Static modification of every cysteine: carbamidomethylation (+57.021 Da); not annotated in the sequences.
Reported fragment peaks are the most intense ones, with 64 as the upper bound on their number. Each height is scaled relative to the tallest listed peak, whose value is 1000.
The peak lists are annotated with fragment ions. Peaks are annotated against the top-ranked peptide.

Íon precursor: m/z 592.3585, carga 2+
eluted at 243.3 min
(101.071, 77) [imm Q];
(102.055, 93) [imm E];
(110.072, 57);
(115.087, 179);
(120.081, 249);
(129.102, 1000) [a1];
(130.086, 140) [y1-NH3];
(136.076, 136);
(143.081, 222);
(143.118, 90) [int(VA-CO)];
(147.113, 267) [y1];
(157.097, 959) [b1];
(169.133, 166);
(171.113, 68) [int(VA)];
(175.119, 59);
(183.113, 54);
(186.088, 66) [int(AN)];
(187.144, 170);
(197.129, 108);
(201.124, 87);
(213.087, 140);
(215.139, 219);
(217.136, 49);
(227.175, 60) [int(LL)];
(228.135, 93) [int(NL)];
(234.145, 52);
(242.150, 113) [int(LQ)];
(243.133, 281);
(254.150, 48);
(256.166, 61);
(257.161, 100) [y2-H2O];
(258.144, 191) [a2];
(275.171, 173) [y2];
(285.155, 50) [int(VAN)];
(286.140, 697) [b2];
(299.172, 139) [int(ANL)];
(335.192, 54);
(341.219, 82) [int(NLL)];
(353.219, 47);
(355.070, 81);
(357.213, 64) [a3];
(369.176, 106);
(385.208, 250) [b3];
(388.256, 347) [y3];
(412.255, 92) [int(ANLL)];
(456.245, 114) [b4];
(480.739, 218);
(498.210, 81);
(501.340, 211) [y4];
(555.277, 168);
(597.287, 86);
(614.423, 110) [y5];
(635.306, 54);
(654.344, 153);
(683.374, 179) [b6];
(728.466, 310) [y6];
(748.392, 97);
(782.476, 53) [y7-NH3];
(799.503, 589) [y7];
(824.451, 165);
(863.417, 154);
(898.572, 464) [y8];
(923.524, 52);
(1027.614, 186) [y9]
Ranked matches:
1) [Carbamyl]-LEVANLLLQK, probability 0.99
Formula: C53H94N14O16
Theoretical neutral mass: 1182.6972 Da
Intensity explained: 66%
From protein: Ankyrin-3 (ANK3, Q12955)
Organism: Homo sapiens
Order not fixed by the main ion series: none

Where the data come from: This one is from Homo sapiens. Recorded for this sample: material: cell line; strain: SNU119. Digest: trypsin. Method used for fragmentation: HCD.